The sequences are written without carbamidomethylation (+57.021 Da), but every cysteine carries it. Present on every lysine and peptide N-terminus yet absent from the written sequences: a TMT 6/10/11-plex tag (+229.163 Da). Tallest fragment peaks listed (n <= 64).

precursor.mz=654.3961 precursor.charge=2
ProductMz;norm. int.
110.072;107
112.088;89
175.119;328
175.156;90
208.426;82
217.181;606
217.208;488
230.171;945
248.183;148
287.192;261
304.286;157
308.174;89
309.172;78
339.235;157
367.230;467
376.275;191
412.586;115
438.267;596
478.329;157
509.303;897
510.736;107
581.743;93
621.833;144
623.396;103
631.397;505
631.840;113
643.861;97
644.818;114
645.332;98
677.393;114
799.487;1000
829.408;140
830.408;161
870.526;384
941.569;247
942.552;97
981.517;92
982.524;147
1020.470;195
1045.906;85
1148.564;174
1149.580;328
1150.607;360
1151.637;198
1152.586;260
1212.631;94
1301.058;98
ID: HAAPAPSAK
Est. probability: 0.99
Theoretical neutral mass: 1306.7763 Da
Error: +1.0 ppm
Intensity explained: 48%
Backbone bonds with an ion: 5 of 8
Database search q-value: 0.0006
Protein's organism: Rattus norvegicus
Neutral mass: 1306.778 Da
Matched peaks:
  110.072 imm H
  230.171 intact tag
  339.235 a1
  367.230 b1
  376.275 y1
  438.267 b2
  509.303 b3
  631.397 y4
  677.393 b5
  799.487 y6
  870.526 y7
  941.569 y8

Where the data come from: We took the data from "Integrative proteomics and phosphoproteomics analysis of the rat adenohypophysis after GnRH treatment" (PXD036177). This one is from Rattus norvegicus. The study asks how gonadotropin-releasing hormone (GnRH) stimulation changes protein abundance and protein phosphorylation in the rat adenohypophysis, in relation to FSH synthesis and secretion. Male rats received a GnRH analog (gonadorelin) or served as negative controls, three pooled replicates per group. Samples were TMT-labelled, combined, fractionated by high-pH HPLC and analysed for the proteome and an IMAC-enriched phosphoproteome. Experimental condition: material: adenohypophysis; multiplexed conditions: negative control and GnRH (gonadorelin) treated. The digest was prepared with trypsin. Acquisition details: instrument Q Exactive HF, fragmentation HCD.